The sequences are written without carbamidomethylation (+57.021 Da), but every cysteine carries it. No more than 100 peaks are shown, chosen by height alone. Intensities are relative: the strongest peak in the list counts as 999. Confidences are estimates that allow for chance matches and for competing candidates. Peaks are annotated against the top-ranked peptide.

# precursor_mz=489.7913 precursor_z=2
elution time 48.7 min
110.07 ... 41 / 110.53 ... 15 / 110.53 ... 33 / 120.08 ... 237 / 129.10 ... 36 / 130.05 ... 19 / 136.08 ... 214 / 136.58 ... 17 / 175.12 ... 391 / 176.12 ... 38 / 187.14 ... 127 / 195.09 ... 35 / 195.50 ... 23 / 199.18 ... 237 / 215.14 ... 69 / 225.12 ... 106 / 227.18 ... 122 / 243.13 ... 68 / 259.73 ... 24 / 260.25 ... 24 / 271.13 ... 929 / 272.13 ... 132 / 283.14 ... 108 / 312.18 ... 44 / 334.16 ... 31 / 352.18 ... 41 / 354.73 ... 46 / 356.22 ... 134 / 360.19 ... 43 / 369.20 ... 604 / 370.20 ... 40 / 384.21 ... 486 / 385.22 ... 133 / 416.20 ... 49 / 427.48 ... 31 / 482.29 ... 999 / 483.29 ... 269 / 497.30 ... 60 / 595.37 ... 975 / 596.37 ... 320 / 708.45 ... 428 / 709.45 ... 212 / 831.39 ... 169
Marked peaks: {"110.07": "Imm-H", "130.05": "a1+", "175.12": "y1+", "176.12": "y1+ 13C", "195.09": "int. GH", "199.18": "int. IL-CO", "227.18": "int. IL", "243.13": "a2+", "271.13": "b2+", "272.13": "b2+ 13C", "312.18": "y2+", "352.18": "y3-NH3+", "354.73": "y6++", "356.22": "a3+", "369.20": "y3+", "370.20": "y3+ 13C", "384.21": "b3+", "385.22": "b3+ 13C", "482.29": "y4+", "483.29": "y4+ 13C", "497.30": "b4+", "595.37": "y5+", "596.37": "y5+ 13C", "708.45": "y6+", "709.45": "y6+ 13C"}
Candidate peptides:
1. (+42.01)-DILLIGHR	0.99
Intensity explained: 83%; Bond coverage: 6 of 7; Neutral mass: 977.568 Da

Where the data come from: Sample source (organism): Homo sapiens. Digest: trypsin. Acquired with HCD fragmentation.